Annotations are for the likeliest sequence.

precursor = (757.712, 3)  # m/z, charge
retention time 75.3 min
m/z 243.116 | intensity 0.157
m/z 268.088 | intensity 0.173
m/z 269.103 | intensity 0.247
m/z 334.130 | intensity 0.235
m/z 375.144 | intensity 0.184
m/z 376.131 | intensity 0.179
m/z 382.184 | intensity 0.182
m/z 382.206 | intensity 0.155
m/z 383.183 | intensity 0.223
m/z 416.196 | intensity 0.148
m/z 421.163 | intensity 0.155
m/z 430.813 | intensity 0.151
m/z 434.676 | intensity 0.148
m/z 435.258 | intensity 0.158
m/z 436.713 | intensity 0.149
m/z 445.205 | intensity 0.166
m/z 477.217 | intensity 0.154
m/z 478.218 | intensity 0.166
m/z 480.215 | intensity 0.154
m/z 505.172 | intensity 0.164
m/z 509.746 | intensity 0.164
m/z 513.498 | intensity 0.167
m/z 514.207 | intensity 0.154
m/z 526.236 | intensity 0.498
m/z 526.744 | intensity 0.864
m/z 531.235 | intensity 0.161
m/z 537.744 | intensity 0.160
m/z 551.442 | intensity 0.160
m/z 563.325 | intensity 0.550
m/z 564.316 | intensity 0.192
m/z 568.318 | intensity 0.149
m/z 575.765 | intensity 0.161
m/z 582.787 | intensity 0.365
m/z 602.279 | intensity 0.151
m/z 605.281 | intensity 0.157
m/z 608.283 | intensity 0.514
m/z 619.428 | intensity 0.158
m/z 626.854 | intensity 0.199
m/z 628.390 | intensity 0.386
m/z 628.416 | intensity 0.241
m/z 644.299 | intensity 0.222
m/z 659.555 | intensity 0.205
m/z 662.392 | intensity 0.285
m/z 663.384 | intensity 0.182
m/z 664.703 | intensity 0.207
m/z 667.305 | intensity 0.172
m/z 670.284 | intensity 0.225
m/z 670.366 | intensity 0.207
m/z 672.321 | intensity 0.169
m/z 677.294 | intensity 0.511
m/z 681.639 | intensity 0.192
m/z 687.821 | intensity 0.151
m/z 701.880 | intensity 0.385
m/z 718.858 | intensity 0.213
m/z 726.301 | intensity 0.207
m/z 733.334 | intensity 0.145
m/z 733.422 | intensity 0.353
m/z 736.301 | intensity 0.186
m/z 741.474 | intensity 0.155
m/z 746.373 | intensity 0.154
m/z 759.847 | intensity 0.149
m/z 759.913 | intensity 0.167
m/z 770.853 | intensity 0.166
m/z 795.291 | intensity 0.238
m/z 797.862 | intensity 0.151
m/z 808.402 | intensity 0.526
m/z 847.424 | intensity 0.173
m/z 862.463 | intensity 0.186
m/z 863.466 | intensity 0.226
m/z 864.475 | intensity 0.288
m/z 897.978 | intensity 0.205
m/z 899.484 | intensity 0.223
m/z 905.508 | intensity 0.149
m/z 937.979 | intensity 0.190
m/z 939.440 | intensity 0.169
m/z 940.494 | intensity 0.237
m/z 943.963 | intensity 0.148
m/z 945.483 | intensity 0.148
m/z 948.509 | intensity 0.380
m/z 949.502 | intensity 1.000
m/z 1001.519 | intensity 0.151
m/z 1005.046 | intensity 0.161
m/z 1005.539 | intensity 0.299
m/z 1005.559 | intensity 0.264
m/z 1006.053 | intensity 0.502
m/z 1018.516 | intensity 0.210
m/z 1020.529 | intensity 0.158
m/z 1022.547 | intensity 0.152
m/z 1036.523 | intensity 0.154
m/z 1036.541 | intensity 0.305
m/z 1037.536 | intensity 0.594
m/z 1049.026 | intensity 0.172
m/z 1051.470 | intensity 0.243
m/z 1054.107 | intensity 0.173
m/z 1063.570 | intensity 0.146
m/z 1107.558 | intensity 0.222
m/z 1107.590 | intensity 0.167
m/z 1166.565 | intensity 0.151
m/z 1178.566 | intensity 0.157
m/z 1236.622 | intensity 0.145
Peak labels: 563.325 y4; 662.392 y5 +V; 733.422 y6 +A; 862.463 y7 +E; 949.502 y8 +S; 1036.541 y9 +S; 1107.590 y10 +A; 945.483 y17 2+; 269.103 b2 +MH; 382.184 b3 +I; 608.283 b5 +PE; 808.402 b7 +SL; 1051.470 b9 +QD; 526.236 b9 2+; 582.787 b10 2+ +L; 1049.026 b19 2+; 1018.516 y9-H2O; 677.294 b6-H2O
Best match: MHIPESLQDLASSEAVQFLR (confidence 99%)
Theoretical neutral mass: 2270.1365 Da | Bonds covered: 13 of 19 | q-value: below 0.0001

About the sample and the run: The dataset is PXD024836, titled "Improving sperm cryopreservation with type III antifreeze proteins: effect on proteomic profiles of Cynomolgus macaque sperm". Conditions of this sample: organism: Macaca fascicularis; material: sperm. Proteolysis: trypsin. The peptides were measured on timsTOF Pro.